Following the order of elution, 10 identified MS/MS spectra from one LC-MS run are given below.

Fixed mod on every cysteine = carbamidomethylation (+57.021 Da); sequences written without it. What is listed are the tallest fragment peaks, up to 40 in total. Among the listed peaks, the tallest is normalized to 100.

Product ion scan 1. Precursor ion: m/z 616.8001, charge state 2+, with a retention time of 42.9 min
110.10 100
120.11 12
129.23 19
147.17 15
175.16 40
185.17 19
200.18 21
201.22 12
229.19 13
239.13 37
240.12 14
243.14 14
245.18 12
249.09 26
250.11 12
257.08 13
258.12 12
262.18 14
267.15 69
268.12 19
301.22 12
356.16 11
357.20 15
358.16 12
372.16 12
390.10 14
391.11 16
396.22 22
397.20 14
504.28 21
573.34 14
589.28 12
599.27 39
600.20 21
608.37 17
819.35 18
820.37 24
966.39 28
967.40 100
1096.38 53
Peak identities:
175.16	y1
819.35	y7
966.39	y8
267.15	b2
249.09	b2-H2O
396.22	b3-H2O
239.13	a2
120.11	immonium F
Proposed peptides:
  HEFSSIEVER [very likely]
PTMs: none
Elemental formula: C53H81N15O19
Mass error: +1.9 ppm
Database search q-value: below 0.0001
Precursor neutral mass: 1231.586 Da

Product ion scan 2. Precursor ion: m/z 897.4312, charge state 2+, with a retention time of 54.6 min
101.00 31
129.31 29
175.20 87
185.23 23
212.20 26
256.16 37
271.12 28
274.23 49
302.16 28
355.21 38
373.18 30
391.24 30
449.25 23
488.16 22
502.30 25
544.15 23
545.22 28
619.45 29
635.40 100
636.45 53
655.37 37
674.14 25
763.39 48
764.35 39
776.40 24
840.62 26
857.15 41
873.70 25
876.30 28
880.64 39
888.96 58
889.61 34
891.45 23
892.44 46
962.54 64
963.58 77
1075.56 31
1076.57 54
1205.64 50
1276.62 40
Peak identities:
175.20	y1
391.24	y3
635.40	y5
763.39	y6
891.45	y7
962.54	y8
1075.56	y9
271.12	b3
373.18	y3-H2O
355.21	b4-NH3
502.30	b5-NH3
636.45	y5 iso1
Proposed peptides:
  AAQTM(ox)AEIAQQPFSER [near certain]
PTMs: oxidation on M5
Elemental formula: C75H120N22O27S
Mass error: +3.6 ppm
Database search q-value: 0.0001
Precursor neutral mass: 1792.848 Da

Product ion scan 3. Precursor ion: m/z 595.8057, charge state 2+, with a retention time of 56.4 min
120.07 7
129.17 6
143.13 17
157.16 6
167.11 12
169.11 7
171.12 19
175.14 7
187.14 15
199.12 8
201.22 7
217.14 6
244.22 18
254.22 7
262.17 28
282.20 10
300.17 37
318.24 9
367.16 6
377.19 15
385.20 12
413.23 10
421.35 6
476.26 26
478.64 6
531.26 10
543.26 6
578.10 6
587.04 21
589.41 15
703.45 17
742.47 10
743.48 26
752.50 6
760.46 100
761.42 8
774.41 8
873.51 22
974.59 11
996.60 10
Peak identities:
175.14	y1
262.17	y2
377.19	y3
476.26	y4
589.41	y5
703.45	y6
760.46	y7
873.51	y8
974.59	y9
531.26	y10++
217.14	b2
318.24	b3
157.16	y1-H2O
244.22	y2-H2O
742.47	y7-H2O
743.48	y7-NH3
199.12	b2-H2O
300.17	b3-H2O
413.23	b4-H2O
587.04	precursor-H2O++
761.42	y7 iso1
Proposed peptides:
  ESTIGNIVDSR [near certain]
PTMs: none
Elemental formula: C48H83N15O20
Mass error: +2.5 ppm
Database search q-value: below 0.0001
Precursor neutral mass: 1189.597 Da

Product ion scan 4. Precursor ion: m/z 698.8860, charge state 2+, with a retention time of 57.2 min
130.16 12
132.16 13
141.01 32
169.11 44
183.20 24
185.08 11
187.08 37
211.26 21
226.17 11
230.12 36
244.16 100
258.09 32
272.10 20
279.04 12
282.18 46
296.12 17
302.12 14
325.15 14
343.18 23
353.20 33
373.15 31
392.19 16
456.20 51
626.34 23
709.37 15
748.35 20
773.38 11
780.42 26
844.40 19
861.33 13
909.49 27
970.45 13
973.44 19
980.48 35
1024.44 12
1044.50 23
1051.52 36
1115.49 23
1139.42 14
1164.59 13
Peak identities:
272.10	y2
343.18	y3
456.20	y4
626.34	y6
773.38	y7
844.40	y8
973.44	y9
1044.50	y10
1115.49	y11
169.11	b2
282.18	b3
353.20	b4
141.01	a2
325.15	a4 or y3-H2O
Proposed peptides:
  APLAAEAM(ox)GIIAPR [near certain]
PTMs: oxidation on M8
Elemental formula: C61H105N17O18S
Mass error: +2.2 ppm
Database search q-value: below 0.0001
Precursor neutral mass: 1395.757 Da

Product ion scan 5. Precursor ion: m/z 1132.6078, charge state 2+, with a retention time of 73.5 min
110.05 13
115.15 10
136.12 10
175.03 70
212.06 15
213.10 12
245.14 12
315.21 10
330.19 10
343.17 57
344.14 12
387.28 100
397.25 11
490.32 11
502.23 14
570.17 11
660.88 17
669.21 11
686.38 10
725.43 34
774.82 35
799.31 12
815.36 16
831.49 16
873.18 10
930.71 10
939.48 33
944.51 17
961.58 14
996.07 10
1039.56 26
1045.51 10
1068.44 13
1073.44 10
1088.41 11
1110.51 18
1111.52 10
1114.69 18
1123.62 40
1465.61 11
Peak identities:
175.03	y1
387.28	y3
502.23	y4
815.36	y7
944.51	y8
1073.44	y9
1465.61	y13
961.58	y17++
1039.56	y18++
343.17	b3
686.38	b6
799.31	b7
660.88	b12++
725.43	b13++
774.82	b14++
831.49	b15++
939.48	b17++
996.07	b18++
1045.51	b19++
570.17	b5-NH3
669.21	b6-NH3
315.21	a3
1123.62	precursor-H2O++
110.05	immonium H
Proposed peptides:
  GERPFVLGPTHEEVITDLVR [near certain]
PTMs: none
Elemental formula: C101H162N28O31
Mass error: +2.2 ppm
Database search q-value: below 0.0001
Precursor neutral mass: 2263.201 Da

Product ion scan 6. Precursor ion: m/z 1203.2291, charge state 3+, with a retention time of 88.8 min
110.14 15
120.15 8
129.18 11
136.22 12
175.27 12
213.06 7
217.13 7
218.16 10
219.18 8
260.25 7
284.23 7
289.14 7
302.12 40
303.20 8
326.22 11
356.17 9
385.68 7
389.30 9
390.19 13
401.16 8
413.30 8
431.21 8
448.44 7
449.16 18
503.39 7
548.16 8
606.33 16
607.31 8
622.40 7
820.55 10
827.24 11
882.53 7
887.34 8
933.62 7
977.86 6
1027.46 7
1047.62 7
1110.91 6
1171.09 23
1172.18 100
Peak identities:
218.16	y2
289.14	y3
390.19	y4
260.25	y5++
606.33	y6
820.55	y8
302.12	b3
449.16	b4
548.16	b5
129.18	y1-H2O
284.23	b3-H2O
431.21	b4-H2O
110.14	immonium H
120.15	immonium F
136.22	immonium Y
607.31	y6 iso1
Proposed peptides:
  DGEFVDGVNLHTVTM(ox)SHPDIIEDSYTISETAAK [very likely]
PTMs: oxidation on M15
Elemental formula: C155H239N39O58S
Mass error: -0.5 ppm
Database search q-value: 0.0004
Source protein: DNA-directed RNA polymerase (SPN3US_0034, G5DEC7)
Taxon: Salmonella phage
Precursor neutral mass: 3606.665 Da

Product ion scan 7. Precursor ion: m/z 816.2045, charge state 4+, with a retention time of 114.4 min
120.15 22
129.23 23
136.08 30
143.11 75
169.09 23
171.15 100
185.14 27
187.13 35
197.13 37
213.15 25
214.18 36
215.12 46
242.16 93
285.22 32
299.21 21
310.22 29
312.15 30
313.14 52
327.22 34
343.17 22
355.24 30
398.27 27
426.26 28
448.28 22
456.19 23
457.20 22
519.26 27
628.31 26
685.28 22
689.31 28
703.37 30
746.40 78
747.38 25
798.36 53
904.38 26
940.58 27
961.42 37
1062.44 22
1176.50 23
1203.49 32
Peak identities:
448.28	y4
519.26	y5
689.31	y7
746.40	y8
904.38	y10
961.42	y11
1062.44	y12
1176.50	y13
171.15	b2
242.16	b3
313.14	b4
426.26	b5
343.17	y3-H2O
143.11	a2
214.18	a3
398.27	a5
747.38	y8 iso1
Proposed peptides:
  VAAALGATLLLEHCKPDVIINTGSAGGLASTLK [very likely]
PTMs: only the fixed ones
Elemental formula: C143H245N39O45S
Mass error: +2.6 ppm
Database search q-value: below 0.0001
Precursor neutral mass: 3260.789 Da

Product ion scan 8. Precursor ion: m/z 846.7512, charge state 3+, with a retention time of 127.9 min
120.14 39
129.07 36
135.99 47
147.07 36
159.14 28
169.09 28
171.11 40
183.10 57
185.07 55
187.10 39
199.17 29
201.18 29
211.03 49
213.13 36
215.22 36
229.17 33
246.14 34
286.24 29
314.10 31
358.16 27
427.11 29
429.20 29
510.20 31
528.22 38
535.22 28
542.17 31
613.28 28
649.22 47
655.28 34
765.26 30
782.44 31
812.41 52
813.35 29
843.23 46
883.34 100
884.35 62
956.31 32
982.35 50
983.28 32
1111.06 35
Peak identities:
147.07	y1
246.14	y2
535.22	y5
649.22	y6
812.41	y7
883.34	y8
982.35	y9
542.17	y10++
171.11	b2
528.22	b5
843.23	b8
956.31	b9
129.07	y1-H2O
510.20	b5-H2O
135.99	immonium Y
813.35	y7 iso1
884.35	y8 iso1
983.28	y9 iso1
Proposed peptides:
  VANDQSIDLVVDANTVAYNSSDVK as its M+1 isotope [very likely]
PTMs: none
Elemental formula: C107H173N29O42
Precursor neutral mass: 2537.232 Da (M+1 peak)

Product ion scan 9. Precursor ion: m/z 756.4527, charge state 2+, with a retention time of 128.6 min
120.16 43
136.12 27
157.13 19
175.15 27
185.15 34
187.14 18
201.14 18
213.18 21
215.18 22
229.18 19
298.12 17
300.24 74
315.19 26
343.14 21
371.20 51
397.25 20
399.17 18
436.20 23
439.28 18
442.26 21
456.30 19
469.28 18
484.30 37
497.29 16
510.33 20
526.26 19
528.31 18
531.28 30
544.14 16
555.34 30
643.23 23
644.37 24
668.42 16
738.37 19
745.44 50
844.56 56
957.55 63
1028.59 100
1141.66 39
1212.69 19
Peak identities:
175.15	y1
531.28	y4
644.37	y5
745.44	y6
844.56	y7
957.55	y8
1028.59	y9
1141.66	y10
1212.69	y11
187.14	b2
300.24	b3
371.20	b4
484.30	b5
555.34	b6
668.42	b7
157.13	y1-H2O
215.18	y2-NH3
343.14	a4
456.30	a5
Proposed peptides:
  ADLALALVTLWLGR [near certain]
PTMs: none
Elemental formula: C71H118N18O18
Mass error: +2.4 ppm
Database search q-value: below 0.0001
Precursor neutral mass: 1510.891 Da

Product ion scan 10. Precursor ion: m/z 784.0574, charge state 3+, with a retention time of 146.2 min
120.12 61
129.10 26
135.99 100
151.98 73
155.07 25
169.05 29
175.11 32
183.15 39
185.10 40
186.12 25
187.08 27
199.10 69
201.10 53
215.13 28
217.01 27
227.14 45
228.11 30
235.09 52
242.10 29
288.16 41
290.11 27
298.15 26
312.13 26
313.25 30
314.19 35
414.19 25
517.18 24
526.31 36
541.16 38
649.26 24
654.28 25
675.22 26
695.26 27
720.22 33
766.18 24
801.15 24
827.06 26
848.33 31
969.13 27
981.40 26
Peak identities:
175.11	y1
290.11	y2
649.26	y5
720.22	y6
848.33	y7
227.14	b2
314.19	b3
695.26	b13++
199.10	a2
Proposed peptides:
  LISWSAM(ox)ANVATQLQAMVEDR [very likely]
PTMs: oxidation on M7
Elemental formula: C100H164N28O33S2
Mass error: +2.0 ppm
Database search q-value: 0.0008
Source protein: Uncharacterized protein (SPN3US_0134, G5DEM7)
Taxon: Salmonella phage
Precursor neutral mass: 2349.150 Da

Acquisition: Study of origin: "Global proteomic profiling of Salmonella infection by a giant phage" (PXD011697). This sample is of Salmonella phage SPN3US origin. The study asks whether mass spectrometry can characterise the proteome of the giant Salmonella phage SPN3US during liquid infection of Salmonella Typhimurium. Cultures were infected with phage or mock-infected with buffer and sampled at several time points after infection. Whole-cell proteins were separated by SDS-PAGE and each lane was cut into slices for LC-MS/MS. The sample: material: cells; medium: M9CA medium with glucose. Proteolytic enzyme: trypsin. The instrument was Orbitrap Fusion Lumos. Low-resolution MS/MS; allow 0.5 m/z on fragment masses.